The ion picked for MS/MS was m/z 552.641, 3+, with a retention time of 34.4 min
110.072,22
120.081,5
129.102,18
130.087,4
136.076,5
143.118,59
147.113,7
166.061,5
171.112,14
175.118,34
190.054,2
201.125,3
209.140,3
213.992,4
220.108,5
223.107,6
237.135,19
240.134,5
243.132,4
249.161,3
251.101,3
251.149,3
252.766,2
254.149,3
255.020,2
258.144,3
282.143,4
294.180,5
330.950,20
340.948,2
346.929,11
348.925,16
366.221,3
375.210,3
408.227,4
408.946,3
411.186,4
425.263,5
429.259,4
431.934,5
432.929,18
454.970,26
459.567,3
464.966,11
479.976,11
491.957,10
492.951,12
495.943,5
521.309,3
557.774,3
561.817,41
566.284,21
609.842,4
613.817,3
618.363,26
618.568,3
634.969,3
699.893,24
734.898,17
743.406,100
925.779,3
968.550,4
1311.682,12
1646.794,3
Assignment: GLSYIHQRYILHR, very high
Modifications: none; Elemental formula: C76H118N24O18; Theoretical neutral mass: 1654.9056 Da; Matched intensity: 55%; Cleavages seen: 7 of 12; Precursor neutral mass: 1654.901 Da; Order not shown by the fragments: G1-L2, H6-Q7, R8-I10, L11-H12
Ion assignments: 110.072 Imm-H; 136.076 Imm-Y; 143.118 a2; 171.112 b2; 175.118 y1; 201.125 int. LS; 223.107 int. SY-CO; 240.134 b3-H2O; 251.101 int. SY; 251.149 int. IH; 258.144 b3; 425.263 y3; 429.259 y6++; 495.943 y11+++; 561.817 y8++; 609.842 y9-NH3++; 618.363 y9++; 699.893 y10++; 734.898 y11-NH3++; 743.406 y11++; 968.550 y7-NH3

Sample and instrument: Derived from Homo sapiens. The digesting enzyme was trypsin. Fragmentation: HCD.